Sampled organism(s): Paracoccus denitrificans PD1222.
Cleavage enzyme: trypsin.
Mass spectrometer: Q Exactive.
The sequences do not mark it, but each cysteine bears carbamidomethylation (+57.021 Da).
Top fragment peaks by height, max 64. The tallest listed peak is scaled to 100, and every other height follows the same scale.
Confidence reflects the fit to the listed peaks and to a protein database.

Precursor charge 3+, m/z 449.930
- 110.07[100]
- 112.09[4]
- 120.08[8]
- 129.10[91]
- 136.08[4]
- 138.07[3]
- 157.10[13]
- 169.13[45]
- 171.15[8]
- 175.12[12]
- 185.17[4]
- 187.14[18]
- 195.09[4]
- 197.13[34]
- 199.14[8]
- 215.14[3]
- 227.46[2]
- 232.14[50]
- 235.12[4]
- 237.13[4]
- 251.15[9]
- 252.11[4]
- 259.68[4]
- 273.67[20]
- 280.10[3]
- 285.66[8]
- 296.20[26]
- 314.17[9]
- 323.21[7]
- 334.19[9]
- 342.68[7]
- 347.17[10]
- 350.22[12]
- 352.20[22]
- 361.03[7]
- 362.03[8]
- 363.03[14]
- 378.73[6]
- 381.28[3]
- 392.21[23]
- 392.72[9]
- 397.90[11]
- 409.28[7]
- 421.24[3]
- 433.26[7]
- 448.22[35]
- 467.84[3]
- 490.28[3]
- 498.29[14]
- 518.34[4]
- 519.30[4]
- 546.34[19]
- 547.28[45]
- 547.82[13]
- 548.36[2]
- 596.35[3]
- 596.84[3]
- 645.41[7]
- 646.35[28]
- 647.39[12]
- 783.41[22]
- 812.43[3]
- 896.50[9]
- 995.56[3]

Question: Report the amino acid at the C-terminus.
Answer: The residue is arginine (R).

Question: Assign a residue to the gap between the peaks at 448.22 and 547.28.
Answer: The separation is 99.06, consistent with valine (V) at residue mass 99.07.

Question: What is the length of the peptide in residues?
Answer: The peptide is 13 residues long.

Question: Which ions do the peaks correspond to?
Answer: imm(H) = 110.07 | imm(R-NH3) = 112.09 | a2 = 129.10 | b2 = 157.10 | int VP-CO = 169.13 | int VV-CO = 171.15 | y1 = 175.12 | int VP = 197.13 | int VV = 199.14 | y2 = 232.14 | int HV = 237.13 | int IH = 251.15 | int VPV = 296.20 | y3 = 347.17 | int VIH = 350.22 | y7^2 = 392.21 | y11^3 = 397.90 | int PVVI = 409.28 | y4 = 448.22 | y9^2 = 498.29 | int PVVIH = 546.34 | y5 = 547.28 | y10^2 = 547.82 | y11^2 = 596.35 | y11^2 M+1 = 596.84 | int PVVIHV = 645.41 | y6 = 646.35 | y7 = 783.41 | y8 = 896.50 | y9 = 995.56

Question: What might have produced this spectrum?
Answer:
1) GVPVVIHVVTDGR (confidence 99%)